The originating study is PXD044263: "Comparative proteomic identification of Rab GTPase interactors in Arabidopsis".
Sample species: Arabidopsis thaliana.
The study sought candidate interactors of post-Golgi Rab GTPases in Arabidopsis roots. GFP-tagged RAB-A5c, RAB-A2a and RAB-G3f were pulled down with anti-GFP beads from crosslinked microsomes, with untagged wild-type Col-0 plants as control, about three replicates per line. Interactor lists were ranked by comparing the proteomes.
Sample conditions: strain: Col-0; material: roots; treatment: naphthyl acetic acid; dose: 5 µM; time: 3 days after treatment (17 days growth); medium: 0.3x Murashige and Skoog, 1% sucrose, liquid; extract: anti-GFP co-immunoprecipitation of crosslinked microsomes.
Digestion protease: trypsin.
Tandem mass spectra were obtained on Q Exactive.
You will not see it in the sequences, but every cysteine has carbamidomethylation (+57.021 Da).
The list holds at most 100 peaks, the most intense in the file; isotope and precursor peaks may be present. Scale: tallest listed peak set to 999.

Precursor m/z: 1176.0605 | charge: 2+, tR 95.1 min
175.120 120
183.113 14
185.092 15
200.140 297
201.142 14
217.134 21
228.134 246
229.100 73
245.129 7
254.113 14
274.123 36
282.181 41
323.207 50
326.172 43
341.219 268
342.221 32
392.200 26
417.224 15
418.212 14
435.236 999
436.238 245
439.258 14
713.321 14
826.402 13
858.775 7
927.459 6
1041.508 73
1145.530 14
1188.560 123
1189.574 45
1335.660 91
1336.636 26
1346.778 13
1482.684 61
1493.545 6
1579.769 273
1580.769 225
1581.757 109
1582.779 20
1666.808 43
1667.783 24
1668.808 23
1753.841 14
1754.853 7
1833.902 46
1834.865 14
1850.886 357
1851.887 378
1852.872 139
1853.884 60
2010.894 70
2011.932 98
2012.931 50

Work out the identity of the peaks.
175.120 y1, 185.092 internal-PS, 200.140 a2, 201.142 a2 M+1, 217.134 internal-PF-CO, 228.134 b2, 245.129 internal-PF, 274.123 internal-LC, 323.207 b3-H2O, 341.219 b3, 342.221 b3 M+1, 392.200 internal-PFF, 417.224 y3-H2O, 418.212 y3-NH3, 435.236 y3, 436.238 y3 M+1, 713.321 y5, 826.402 y6, 927.459 y7, 1041.508 y8, 1145.530 b10-H2O, 1188.560 y9, 1335.660 y10, 1482.684 y11, 1579.769 y12, 1580.769 y12 M+1, 1666.808 y13, 1753.841 y14, 1754.853 y14 M+1, 1850.886 y15, 1851.887 y15 M+1, 2010.894 y16

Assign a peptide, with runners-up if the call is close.
NLLCPSSPFFFNTLYDPYR, near certain